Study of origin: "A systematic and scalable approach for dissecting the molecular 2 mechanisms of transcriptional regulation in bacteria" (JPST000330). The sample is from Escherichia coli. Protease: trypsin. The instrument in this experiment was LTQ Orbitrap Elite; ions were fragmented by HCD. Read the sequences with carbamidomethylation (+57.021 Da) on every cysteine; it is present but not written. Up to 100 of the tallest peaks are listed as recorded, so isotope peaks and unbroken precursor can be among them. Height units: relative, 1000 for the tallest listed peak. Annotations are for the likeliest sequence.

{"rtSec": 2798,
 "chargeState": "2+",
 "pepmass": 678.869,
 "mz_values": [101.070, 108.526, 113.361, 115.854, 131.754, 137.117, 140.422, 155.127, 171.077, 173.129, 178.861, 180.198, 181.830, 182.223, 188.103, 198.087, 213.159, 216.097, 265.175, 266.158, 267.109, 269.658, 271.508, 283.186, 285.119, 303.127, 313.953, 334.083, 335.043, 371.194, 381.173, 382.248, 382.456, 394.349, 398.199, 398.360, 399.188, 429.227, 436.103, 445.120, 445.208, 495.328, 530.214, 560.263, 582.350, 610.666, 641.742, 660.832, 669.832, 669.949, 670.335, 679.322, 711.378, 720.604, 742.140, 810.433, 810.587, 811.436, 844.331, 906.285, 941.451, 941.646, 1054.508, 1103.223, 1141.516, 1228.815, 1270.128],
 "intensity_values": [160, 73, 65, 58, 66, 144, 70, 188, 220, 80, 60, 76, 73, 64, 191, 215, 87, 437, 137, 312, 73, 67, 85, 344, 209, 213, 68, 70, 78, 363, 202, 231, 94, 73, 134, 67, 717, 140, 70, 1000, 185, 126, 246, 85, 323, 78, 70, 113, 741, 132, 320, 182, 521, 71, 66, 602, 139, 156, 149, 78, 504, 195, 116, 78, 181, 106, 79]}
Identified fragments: y1 (155.13), y2 (283.19), y3 (382.25), y4 (495.33), y5 (582.35), y6 (711.38), b2 (216.10), b3 (303.13), y1-H2O (137.12), y2-H2O (265.18), y2-NH3 (266.16), b2-H2O (198.09), b3-H2O (285.12), b4-H2O (398.20), b4-NH3 (399.19), b5-NH3 (530.21), a1 (101.07), a2 (188.10), prec-H2O 2+ (669.83), int VESL (429.23), prec-H2O 2+ isotope (670.34)
Proposed sequence: QSSLMVESLVQK(+8), almost certain, 99%
Elemental formula: C51[13C]6H101N13[15N]2O20S
Matched intensity: 48%
Bond coverage: 8 of 11
Organism: Escherichia coli
Precursor neutral mass: 1355.723 Da
Residues whose order the peaks leave open: Q1-S2, L4-V6